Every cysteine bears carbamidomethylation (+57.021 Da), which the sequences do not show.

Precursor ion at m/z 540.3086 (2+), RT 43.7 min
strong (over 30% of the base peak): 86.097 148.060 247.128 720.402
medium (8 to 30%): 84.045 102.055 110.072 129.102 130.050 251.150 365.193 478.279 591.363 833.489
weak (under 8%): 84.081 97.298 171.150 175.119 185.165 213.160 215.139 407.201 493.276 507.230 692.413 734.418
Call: VQHLLEIVE
Confidence in the match: 0.99
Formula: C49H82N12O15
Theoretical neutral mass: 1078.6023 Da
Precursor error: +0.4 ppm
Share of listed intensity explained: 93%
Bond coverage: 6 of 8
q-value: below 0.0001
Source protein: Large ribosomal subunit protein uL30 (rpmD, B8H4F2)
Residues: 53-61
Species: Caulobacter vibrioides
Assigned peaks: 84.045 [imm(E-H2O)] | 86.097 [imm(L/I)] | 102.055 [imm(E)] | 110.072 [imm(H)] | 130.050 [y1-H2O] | 148.060 [y1] | 185.165 [int IV-CO] | 213.160 [int IV] | 247.128 [y2] | 251.150 [int HL] | 365.193 [b3] | 478.279 [b4] | 493.276 [int HLLE] | 591.363 [b5] | 692.413 [a6] | 720.402 [b6] | 833.489 [b7]

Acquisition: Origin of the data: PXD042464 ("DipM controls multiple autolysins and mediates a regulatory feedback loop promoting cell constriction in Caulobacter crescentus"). This sample is of Caulobacter vibrioides origin. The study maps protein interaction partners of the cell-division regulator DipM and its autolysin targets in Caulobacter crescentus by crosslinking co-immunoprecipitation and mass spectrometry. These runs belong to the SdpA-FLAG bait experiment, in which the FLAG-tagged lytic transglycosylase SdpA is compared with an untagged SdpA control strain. Protease: trypsin. The measurements used Q Exactive Plus as the mass spectrometer and HCD for fragmentation.